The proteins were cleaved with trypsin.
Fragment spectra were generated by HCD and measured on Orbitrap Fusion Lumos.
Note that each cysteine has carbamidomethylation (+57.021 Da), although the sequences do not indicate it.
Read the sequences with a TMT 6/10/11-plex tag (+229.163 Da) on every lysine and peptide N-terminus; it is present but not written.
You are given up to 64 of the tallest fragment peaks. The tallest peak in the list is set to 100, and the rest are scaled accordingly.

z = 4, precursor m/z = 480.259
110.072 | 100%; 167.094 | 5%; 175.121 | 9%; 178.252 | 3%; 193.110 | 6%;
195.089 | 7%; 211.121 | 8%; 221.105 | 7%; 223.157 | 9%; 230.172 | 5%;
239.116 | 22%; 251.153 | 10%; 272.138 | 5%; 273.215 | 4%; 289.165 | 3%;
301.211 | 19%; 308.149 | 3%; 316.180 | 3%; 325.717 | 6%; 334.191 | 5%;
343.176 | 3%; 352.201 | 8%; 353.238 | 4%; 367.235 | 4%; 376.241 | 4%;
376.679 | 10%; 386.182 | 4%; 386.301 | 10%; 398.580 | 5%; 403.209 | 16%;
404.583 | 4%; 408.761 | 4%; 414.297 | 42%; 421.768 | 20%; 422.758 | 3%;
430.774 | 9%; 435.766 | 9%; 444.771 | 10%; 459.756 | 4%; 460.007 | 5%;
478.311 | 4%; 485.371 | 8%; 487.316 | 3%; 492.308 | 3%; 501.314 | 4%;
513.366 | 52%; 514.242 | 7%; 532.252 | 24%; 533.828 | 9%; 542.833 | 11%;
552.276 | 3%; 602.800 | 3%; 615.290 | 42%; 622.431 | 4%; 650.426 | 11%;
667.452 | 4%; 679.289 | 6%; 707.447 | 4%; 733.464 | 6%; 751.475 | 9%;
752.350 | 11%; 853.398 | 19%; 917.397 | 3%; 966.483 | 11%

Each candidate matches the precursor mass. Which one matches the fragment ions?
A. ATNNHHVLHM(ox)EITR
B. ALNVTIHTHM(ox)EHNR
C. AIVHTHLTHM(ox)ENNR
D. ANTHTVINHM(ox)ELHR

C.

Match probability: 99%
Assignments:
  110.07 imm H
  175.12 y(1)
  211.12 int. HT-CO
  221.11 int. HT-H2O
  223.16 int. HL-CO
  230.17 intact tag
  239.12 int. HT
  251.15 int. HL
  272.14 y(2)-NH3
  273.22 a(1)
  289.17 y(2)
  301.21 b(1)
  325.72 b(4)²⁺
  334.19 int. THL-H2O
  352.20 int. THL
  367.24 b(5)-H2O²⁺
  376.24 b(5)²⁺
  386.18 y(3)-NH3
  386.30 a(2)
  403.21 y(3)
  414.30 b(2)
  435.77 b(6)-H2O²⁺
  444.77 b(6)²⁺
  485.37 a(3)
  492.31 b(7)-H2O²⁺
  501.31 b(7)²⁺
  513.37 b(3)
  514.24 y(4)-H2O
  532.25 y(4)
  542.83 b(8)-H2O²⁺
  615.29 y(5)-CH4SO
  622.43 a(4)
  650.43 b(4)
  679.29 y(5)
  733.46 b(5)-H2O
  751.48 b(5)
  752.35 y(6)-CH4SO
  853.40 y(7)-CH4SO
  917.40 y(7)
  966.48 y(8)-CH4SO